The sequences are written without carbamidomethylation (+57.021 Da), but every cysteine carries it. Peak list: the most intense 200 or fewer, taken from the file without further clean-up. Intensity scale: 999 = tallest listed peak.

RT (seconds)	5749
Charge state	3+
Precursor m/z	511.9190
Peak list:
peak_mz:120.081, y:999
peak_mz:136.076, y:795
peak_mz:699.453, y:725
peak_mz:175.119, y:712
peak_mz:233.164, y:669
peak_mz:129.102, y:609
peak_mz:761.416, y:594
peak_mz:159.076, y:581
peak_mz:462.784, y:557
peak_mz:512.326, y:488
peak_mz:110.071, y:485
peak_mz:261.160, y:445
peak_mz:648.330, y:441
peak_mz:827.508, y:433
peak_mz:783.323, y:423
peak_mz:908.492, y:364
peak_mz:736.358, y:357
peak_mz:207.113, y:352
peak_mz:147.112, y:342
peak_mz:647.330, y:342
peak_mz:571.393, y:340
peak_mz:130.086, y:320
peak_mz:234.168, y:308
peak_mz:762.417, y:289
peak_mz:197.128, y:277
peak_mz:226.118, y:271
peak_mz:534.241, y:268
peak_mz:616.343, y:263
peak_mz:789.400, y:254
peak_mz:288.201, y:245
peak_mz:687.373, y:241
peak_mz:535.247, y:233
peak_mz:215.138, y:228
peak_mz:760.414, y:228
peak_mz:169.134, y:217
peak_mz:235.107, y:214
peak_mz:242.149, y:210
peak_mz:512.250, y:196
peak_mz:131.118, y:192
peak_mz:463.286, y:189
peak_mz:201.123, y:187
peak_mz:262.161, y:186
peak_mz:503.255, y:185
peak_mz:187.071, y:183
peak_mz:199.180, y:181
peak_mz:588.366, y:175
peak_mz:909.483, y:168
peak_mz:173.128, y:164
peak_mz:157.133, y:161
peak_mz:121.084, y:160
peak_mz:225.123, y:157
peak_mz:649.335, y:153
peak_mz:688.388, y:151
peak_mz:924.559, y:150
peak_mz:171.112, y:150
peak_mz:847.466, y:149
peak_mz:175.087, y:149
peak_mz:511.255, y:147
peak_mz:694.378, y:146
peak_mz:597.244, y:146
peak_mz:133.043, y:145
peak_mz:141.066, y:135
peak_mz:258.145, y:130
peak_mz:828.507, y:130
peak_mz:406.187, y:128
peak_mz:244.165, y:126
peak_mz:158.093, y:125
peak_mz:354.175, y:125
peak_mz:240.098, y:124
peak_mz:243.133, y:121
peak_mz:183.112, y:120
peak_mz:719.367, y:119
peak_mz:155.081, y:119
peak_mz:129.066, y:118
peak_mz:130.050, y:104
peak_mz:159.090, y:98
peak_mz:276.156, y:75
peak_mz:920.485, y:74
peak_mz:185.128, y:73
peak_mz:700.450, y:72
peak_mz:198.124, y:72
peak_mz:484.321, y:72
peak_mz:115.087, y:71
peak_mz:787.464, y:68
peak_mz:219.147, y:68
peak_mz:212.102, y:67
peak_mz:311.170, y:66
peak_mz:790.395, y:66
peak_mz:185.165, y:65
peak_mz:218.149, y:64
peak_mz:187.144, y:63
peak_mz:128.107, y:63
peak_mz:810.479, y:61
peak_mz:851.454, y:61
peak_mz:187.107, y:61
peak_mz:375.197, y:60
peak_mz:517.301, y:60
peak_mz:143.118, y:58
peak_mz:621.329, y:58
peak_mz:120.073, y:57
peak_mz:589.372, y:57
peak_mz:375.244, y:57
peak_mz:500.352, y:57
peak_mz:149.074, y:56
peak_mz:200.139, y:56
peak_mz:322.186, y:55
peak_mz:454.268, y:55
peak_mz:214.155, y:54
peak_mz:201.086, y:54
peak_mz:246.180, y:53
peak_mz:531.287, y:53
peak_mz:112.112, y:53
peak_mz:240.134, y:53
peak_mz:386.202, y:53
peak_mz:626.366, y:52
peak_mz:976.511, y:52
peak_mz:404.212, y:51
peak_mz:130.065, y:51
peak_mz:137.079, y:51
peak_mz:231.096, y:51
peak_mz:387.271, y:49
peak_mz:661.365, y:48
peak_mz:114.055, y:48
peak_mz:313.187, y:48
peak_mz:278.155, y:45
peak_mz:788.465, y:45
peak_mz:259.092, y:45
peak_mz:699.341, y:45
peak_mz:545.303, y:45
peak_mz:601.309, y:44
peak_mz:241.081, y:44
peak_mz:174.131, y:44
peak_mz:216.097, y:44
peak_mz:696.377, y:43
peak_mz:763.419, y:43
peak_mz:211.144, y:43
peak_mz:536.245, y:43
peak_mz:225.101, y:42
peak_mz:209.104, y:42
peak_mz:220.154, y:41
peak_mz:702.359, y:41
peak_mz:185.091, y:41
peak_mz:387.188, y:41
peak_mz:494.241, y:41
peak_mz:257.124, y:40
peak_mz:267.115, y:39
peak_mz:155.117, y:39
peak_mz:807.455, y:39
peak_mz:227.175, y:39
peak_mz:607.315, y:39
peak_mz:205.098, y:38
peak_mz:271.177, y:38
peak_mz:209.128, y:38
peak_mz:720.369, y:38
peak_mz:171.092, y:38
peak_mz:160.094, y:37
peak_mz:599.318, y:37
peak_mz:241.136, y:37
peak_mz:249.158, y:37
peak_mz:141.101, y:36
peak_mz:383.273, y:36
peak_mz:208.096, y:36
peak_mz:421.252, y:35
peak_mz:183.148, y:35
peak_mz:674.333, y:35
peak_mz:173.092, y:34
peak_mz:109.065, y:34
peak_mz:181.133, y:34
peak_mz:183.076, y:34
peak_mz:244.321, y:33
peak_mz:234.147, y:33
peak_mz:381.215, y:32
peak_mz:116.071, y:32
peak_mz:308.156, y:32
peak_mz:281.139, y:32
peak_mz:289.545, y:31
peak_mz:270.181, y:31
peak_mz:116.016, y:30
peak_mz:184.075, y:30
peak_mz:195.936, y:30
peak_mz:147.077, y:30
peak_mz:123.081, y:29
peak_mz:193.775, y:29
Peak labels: y1 +K (147.112) | y2 +E (276.156) | y3 +Q (404.212) | y4 +I (517.301) | y5 +W(+15.99) (719.367) | y6 +K (847.466) | y7 +E (976.511) | y8^2 +L (545.303) | y10^2 +EE (674.333) | b2 +DA (187.071) | y1-H2O (129.102) | y1-NH3 (130.086) | y2-H2O (258.145) | y2-NH3^2 (130.065) | y3-H2O (386.202) | y3-NH3 (387.188) | y9-NH3^2 (601.309) | a2 (159.076) | imm. W (159.090) | y5 isotope (720.369)
First choice: DAEELEKW(+15.99)IQEK
Certainty: weak, 40%
Also possible: anything else (weak, 60%)

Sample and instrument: Organism: Mus musculus. Experimental condition: material: whole brain lysate immunoprecipitate; treatment: anti-Gαo IP, GDP; dose: 100 µM nucleotide; extract: gel plug in-gel tryptic digest. Proteins were digested with trypsin. Precursors were fragmented using HCD; instrument: Q Exactive Plus.